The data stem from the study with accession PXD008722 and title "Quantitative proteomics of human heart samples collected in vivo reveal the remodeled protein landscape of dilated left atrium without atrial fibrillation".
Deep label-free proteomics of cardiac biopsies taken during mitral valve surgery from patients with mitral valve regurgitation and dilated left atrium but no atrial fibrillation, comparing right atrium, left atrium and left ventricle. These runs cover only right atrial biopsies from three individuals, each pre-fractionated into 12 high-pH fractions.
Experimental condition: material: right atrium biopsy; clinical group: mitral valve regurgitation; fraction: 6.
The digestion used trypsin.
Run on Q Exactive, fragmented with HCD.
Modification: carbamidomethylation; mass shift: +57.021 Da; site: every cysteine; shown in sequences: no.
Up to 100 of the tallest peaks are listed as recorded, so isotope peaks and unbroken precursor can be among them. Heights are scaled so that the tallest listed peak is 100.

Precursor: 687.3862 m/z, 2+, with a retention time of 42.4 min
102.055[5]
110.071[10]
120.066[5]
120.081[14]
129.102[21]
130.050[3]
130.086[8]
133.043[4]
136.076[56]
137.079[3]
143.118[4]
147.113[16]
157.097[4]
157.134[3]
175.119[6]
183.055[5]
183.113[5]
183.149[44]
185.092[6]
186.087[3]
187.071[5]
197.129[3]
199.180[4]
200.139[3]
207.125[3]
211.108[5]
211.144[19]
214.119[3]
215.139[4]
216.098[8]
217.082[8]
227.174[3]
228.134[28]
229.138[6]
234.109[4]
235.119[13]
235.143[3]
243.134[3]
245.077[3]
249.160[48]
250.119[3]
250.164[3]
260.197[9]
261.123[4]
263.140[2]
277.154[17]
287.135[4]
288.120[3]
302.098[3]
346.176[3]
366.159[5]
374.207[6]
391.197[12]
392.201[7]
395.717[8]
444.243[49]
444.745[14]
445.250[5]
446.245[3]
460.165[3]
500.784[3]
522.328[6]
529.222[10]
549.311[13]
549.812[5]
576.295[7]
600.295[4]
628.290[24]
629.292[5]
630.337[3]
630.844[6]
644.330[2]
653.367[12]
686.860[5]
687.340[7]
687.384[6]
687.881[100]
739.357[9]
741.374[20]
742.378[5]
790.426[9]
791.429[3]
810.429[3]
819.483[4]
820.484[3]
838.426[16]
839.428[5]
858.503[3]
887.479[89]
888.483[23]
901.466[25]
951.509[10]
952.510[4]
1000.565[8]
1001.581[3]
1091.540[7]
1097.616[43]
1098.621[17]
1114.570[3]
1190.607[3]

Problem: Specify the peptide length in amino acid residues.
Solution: The peptide is 11 residues long.

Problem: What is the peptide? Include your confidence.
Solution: IYPLPHMYVIK (99%)

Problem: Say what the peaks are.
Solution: 110.071 immonium H, 129.102 y1-H2O, 130.086 y1-NH3, 136.076 immonium Y, 137.079 immonium Y iso1, 147.113 y1, 183.149 PL-CO internal, 207.125 PH-CO internal, 211.144 PL internal, 235.119 PH internal, 235.143 YV-CO internal, 249.160 a2, 250.164 a2 iso1, 260.197 y2, 261.123 YP internal, 263.140 YV internal, 277.154 b2, 366.159 PHM internal, 374.207 b3, 395.717 y6 2+, 444.243 y7 2+, 444.745 y7 2+ iso1, 445.250 y7 2+ iso2, 500.784 y8 2+, 522.328 y4, 529.222 PHMY internal, 549.311 y9 2+, 549.812 y9 2+ iso1, 576.295 PLPHM internal, 628.290 PHMYV internal, 629.292 PHMYV internal iso1, 630.844 y10 2+, 653.367 y5, 687.384 prec 2+, 739.357 PLPHMY internal, 741.374 PHMYVI internal, 742.378 PHMYVI internal iso1, 790.426 y6, 791.429 y6 iso1, 887.479 y7, 888.483 y7 iso1, 1000.565 y8, 1097.616 y9, 1098.621 y9 iso1, 1114.570 b9

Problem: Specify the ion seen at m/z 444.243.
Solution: The peak at m/z 444.243 is assigned to y7 2+, which represents the last 7 residues (PHMYVIK), charge 2+.

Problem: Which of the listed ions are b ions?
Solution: b2, b3 and b9.

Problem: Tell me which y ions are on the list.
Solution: y1, y2, y4, y5, y6, y7, y8, y9 and y10.